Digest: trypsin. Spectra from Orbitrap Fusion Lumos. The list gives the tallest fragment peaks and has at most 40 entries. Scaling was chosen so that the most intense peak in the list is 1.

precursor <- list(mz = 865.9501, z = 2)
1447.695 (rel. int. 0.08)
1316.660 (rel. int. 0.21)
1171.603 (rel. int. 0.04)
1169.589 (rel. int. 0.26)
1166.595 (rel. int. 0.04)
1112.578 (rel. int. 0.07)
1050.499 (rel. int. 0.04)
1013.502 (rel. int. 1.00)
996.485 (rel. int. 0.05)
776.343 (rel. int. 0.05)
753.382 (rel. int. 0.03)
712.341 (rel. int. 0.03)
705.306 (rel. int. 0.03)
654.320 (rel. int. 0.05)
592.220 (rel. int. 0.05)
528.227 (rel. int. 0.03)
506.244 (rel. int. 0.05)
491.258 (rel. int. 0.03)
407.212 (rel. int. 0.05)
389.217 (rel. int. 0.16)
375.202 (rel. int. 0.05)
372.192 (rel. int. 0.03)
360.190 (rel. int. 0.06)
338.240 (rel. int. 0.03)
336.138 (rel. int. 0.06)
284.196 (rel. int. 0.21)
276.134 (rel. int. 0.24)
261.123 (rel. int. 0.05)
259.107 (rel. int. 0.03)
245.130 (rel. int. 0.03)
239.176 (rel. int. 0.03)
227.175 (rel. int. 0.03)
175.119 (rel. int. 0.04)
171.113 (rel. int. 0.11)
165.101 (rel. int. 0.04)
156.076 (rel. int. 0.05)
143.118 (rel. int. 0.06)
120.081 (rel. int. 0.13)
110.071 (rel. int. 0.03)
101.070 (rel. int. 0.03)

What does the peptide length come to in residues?
15 residues in total.

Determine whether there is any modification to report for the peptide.
No, none to report.

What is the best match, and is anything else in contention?
  AVIMFGVPYVYTQSR (prob. 99%)

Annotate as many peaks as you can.
y8 = 1013.502; y10 = 1169.589; b3 = 284.196; y11 = 1316.660; imm F = 120.081; b2 = 171.113; y12 = 1447.695; y9 = 1112.578; internal-MFG = 336.138; a2 = 143.118; internal-VPY = 360.190; y5 = 654.320; y8-NH3 = 996.485; internal-PY = 261.123; y1 = 175.119; internal-IM = 245.130; imm Q = 101.070; y4 = 491.258; y3-H2O = 372.192; y6 = 753.382

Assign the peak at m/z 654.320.
m/z 654.320: y5, the last 5 residues (YTQSR), charge 1+.

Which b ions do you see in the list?
b2 and b3.

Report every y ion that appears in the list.
y1, y4, y5, y6, y8, y9, y10, y11 and y12.

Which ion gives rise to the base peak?
The peak at m/z 1013.502 comes from y8, that is, the last 8 residues (PYVYTQSR), charge 1+.